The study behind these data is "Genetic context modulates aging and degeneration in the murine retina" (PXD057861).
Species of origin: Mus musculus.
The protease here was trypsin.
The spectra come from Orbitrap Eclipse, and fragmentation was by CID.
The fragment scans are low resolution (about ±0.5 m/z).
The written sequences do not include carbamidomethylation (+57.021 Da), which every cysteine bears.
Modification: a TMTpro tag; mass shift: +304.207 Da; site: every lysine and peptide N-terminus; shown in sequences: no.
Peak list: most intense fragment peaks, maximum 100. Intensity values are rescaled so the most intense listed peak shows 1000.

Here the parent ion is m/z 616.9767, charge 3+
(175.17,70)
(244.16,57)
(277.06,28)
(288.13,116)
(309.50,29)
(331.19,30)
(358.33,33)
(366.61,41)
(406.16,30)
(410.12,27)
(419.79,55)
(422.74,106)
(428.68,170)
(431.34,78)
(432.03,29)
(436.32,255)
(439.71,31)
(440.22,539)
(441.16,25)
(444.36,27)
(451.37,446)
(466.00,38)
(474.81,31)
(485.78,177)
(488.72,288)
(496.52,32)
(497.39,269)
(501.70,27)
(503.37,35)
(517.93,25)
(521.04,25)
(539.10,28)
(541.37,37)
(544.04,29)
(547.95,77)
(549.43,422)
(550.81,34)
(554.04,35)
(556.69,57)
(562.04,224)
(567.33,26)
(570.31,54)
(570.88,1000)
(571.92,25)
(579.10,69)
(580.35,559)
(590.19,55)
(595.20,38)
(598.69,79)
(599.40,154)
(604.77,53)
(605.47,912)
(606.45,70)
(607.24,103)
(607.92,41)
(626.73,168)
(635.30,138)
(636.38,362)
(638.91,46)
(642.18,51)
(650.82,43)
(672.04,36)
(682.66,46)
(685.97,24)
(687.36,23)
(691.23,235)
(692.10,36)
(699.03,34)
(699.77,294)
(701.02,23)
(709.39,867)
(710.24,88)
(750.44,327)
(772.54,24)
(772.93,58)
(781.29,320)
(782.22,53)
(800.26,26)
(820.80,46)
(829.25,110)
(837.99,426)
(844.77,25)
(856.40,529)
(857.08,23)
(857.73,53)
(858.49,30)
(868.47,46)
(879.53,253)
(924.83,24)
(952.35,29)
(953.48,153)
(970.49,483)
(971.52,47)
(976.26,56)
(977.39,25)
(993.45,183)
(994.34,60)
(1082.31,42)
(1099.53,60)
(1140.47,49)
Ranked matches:
1. MLSNENFEEYLR (0.99)
Mods: only the fixed ones
Formula: C75[13C]7H126N18[15N]2O26S
Calculated mass: 1847.9048 Da
Matched intensity: 67%
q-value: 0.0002
Stretches of unproven order: none
Annotation:
175.17 → y1
288.13 → y2
428.68 → y6(2+)
436.32 → b1
440.22 → b5(2+)
451.37 → y3
485.78 → y7(2+)
497.39 → b6(2+)
549.43 → b2
562.04 → b7-H2O(2+)
570.88 → b7(2+)
580.35 → y4
607.24 → y9(2+)
635.30 → b8(2+)
636.38 → b3
650.82 → y10(2+)
699.77 → b9(2+)
709.39 → y5
710.24 → y5 iso1
750.44 → b4
781.29 → b10(2+)
837.99 → b11(2+)
856.40 → y6
879.53 → b5
953.48 → y7-NH3
970.49 → y7
971.52 → y7 iso1
993.45 → b6
994.34 → b6 iso1
1099.53 → y8